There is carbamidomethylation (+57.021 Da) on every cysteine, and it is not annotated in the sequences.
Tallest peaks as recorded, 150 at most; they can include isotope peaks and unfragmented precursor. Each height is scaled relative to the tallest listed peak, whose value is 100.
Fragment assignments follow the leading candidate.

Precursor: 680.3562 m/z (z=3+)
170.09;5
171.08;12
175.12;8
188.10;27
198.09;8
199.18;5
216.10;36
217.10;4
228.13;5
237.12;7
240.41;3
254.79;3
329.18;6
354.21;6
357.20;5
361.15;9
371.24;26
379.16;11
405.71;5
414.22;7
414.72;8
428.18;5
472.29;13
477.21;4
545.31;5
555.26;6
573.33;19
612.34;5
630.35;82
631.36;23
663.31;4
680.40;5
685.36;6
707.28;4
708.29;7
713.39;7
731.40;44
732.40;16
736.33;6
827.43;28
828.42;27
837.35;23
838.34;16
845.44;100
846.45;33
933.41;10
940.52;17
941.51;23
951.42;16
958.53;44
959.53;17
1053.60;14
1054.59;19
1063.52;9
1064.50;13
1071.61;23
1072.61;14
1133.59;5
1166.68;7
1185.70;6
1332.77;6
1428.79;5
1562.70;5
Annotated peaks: 175.12: y1 +R; 371.24: y3 +PV; 472.29: y4 +T; 573.33: y5 +T; 630.35: y6 +G; 731.40: y7 +T; 845.44: y8 +N; 958.53: y9 +L; 1071.61: y10 +L; 216.10: b2 +NT; 379.16: b3 +Y; 708.29: b7; 354.21: y3-NH3; 228.13: y4-NH3^2; 612.34: y6-H2O; 713.39: y7-H2O; 357.20: y7-H2O^2; 827.43: y8-H2O; 828.42: y8-NH3; 414.22: y8-H2O^2; 940.52: y9-H2O; 941.51: y9-NH3; 1053.60: y10-H2O; 1054.59: y10-NH3; 1166.68: y11-H2O; 1428.79: y13-NH3; 198.09: b2-H2O; 361.15: b3-H2O; 837.35: b8-H2O; 838.34: b8-NH3; 951.42: b9-NH3; 1063.52: b10-H2O; 1064.50: b10-NH3; 188.10: a2; 329.18: int. LNT; 217.10: b2 iso1; 631.36: y6 iso1; 732.40: y7 iso1; 846.45: y8 iso1; 959.53: y9 iso1; 1072.61: y10 iso1
Possible identities: {"NTYGTGNFLLLNTGTTPVR": "very high"}
Precursor mass error: -0.8 ppm; Cleavages seen: 12 of 18; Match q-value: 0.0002; Protein: Glycerol kinase (glpK, I7FVN6); Location: 266-284; Neutral mass: 2038.047 Da

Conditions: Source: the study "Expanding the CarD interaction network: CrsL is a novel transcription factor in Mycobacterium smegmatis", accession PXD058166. Origin (species): Mycolicibacterium smegmatis. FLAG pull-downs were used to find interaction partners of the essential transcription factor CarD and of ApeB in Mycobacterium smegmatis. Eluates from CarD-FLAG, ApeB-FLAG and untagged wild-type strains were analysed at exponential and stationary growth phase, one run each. Sample details: material: cells; genotype: wild type (untagged); time: stationary phase (24 h); medium: Middlebrook 7H9 with 0.2% glycerol and 0.05% Tween 80; extract: anti-FLAG immunoprecipitation eluate. The proteins underwent trypsin digestion. Instrument: Orbitrap Fusion Lumos, HCD.